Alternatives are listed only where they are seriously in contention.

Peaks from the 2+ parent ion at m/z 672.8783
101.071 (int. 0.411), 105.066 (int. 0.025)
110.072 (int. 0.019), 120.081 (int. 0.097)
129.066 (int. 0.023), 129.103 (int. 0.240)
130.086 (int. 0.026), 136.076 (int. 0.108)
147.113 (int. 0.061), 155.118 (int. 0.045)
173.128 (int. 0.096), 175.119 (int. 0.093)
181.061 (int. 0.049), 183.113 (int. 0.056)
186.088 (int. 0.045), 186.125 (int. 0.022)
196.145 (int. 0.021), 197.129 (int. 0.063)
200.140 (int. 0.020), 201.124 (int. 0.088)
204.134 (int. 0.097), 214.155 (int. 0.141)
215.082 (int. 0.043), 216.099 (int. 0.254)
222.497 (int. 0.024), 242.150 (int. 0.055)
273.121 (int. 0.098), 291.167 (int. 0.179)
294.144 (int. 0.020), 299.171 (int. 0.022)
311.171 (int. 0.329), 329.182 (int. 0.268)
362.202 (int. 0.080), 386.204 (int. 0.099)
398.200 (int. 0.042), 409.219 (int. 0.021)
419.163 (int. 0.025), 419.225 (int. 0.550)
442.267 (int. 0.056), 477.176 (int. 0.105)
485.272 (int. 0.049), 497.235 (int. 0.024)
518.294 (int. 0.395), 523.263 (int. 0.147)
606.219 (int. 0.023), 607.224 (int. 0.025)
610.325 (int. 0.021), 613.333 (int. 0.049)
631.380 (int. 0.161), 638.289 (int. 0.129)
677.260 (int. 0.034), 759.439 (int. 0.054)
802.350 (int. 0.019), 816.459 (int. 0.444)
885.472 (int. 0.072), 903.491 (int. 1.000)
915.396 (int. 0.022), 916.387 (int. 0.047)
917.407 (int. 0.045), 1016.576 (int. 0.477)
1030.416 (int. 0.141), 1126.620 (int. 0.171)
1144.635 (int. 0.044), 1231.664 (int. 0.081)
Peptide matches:
- ISQLSGQIVGASGK (secure, 99%)
Molecular formula: C57H101N17O20 | Monoisotopic mass: 1343.7409 Da | Precursor error: +0.9 ppm | Matched intensity: 80% | Backbone bonds with an ion: 13 of 13 | Source protein: 3-ketoacyl-CoA thiolase (BJF96_g2955, A0A2J8E927) | Position in protein: 7-20 | Neutral mass: 1343.742 Da
Annotation:
101.07  immonium Q
129.07  GA internal
129.10  y1-H2O
130.09  y1-NH3
147.11  y1
173.13  a2
183.11  b2-H2O
186.09  GQ internal
186.13  y2-H2O
201.12  b2
204.13  y2
214.16  QL-CO internal
216.10  SQ internal
242.15  QL internal
273.12  SGQ internal
291.17  y3
299.17  GQI internal
311.17  b3-H2O
329.18  b3
362.20  y4
386.20  QLSG internal
419.23  y5
442.27  b4
518.29  y6
631.38  y7
759.44  y8
816.46  y9
885.47  y10-H2O
903.49  y10
1016.58  y11
1126.62  y12-H2O
1144.64  y12
1231.66  y13

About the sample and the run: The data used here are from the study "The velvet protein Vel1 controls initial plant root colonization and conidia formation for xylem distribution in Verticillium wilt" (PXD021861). Species: Verticillium dahliae JR2. The sample: strain: JR2; material: mycelium; medium: potato dextrose medium; time: 72 h growth; extract: GFP-Trap affinity pull-down. Proteins were subjected to digestion with trypsin. What were the spectra measured on? Q Exactive HF. Fragment m/z values are singly charged equivalents where a charge could be assigned, and as recorded otherwise.